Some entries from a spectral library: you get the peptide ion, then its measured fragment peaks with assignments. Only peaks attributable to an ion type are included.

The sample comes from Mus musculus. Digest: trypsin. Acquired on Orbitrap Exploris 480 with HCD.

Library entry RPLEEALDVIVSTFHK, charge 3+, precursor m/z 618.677
110.071 24 immonium H
120.081 100 immonium F
129.102 18 y1-H2O
130.086 15 y1-NH3
147.113 20 y1
175.119 20 b3-H2O^2
201.123 8 LD-CO internal
229.117 10 LD internal
266.162 8 y2-H2O
284.171 19 y2
462.741 11 b8^2
625.332 16 b5
696.369 41 b6
718.390 43 y6
809.462 9 b7
831.471 23 y7
924.478 97 b8
1023.547 33 b9
1045.571 8 y9
1136.632 8 b10
Estimated confidence: 0.99

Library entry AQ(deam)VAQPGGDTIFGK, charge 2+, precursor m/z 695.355
129.102 62 y1-H2O
130.086 23 y1-NH3
147.113 41 y1
173.092 18 a2
201.087 80 b2
204.134 15 y2
300.155 50 b3
327.130 18 PGGD internal
351.203 20 y3
371.191 20 b4
477.232 20 DTIF internal
794.407 19 y8
891.457 100 y9
Estimated confidence: 0.99

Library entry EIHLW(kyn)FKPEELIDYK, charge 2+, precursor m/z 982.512
110.071 47 immonium H
120.081 9 immonium F
129.102 25 y1-H2O
130.086 11 y1-NH3
136.076 34 immonium Y
147.113 27 y1
223.155 10 IH-CO internal
251.150 20 IH internal
310.176 46 y2
356.144 11 PEE internal
362.182 33 b3-H2O
380.193 100 b3
469.230 16 PEEL internal
493.278 24 b4
538.288 9 y4
665.343 11 b5-H2O
683.352 17 b5
697.341 14 PEELID internal
830.417 17 b6
861.449 15 y13^2
973.511 10 p-H2O^2
1006.508 44 y8
1134.606 20 y9
1281.671 18 y10
1454.725 10 y11-NH3
1471.747 20 y11
1584.836 10 y12
Estimated confidence: 0.90